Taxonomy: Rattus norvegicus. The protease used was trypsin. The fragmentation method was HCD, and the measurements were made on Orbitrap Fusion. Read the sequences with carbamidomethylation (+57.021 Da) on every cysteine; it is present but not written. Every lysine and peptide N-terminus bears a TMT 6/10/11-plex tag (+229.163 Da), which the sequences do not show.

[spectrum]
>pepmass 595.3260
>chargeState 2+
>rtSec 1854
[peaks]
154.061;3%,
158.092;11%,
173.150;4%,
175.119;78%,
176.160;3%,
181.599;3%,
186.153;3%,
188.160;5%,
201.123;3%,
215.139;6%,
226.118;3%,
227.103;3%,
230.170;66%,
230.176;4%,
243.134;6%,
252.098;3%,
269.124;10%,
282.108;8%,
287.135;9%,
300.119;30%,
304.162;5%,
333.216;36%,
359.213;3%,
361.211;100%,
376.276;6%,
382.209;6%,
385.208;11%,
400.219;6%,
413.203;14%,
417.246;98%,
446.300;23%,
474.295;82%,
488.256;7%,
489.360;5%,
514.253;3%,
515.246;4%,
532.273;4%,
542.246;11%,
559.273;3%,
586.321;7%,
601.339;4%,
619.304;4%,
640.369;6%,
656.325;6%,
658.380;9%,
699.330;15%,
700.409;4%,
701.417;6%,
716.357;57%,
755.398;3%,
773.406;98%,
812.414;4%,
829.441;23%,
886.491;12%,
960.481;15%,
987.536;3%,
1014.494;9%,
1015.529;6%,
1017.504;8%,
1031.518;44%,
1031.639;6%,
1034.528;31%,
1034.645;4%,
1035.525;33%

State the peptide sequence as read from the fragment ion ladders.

With a charge of 2+, the precursor at m/z 595.3260 amounts to 1188.637 Da as a neutral molecule.

With water plus a proton (19.018) as the starting point, the y ladder from the C-terminus reads:
y1 175.119: +156.101 = R
y2 304.162: +129.043 = E
y3 417.246: +113.084 = L/I
y4 532.273: +115.027 = D
y5 619.304: +87.031 = S
y6 716.357: +97.053 = P
y7 829.441: +113.084 = L/I
Step from the final y ion to the whole peptide (MH+): 360.20 = M with the terminal +229.16

In the b series, reading runs from the N-terminus and begins at a proton (1.007):
b1 361.211: +360.204 = M with the terminal +229.16
b2 474.295: +113.084 = L/I
b4 658.380: +184.085 = a gap (could be P + S, in either order)
b5 773.406: +115.026 = D
b6 886.491: +113.085 = L/I
b7 1015.529: +129.038 = E
What is left from the last b ion to MH+ less water: 156.11 = R

Sequence matched: MIPSDLER (theoretical mass 1188.638 Da). Telling L from I takes more than these masses.

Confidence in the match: 0.99
Ions assigned: y1-NH3 158.092; y1 175.119; int. LE-CO 215.139; cleaved tag 230.170; int. LE 243.134; int. PSD-H2O 282.108; y2-NH3 287.135; int. PSD 300.119; y2 304.162; a1 333.216; b1 361.211; y3-NH3 400.219; int. IPSD 413.203; y3 417.246; a2 446.300; b2 474.295; y4-NH3 515.246; y4 532.273; int. PSDLE 542.246; precursor-H2O²⁺ 586.321; y5 619.304; b4-H2O 640.369; b4 658.380; y6-NH3 699.330; y6 716.357; b5-H2O 755.398; b5 773.406; y7-NH3 812.414; y7 829.441; b6 886.491; a7 987.536; b7 1015.529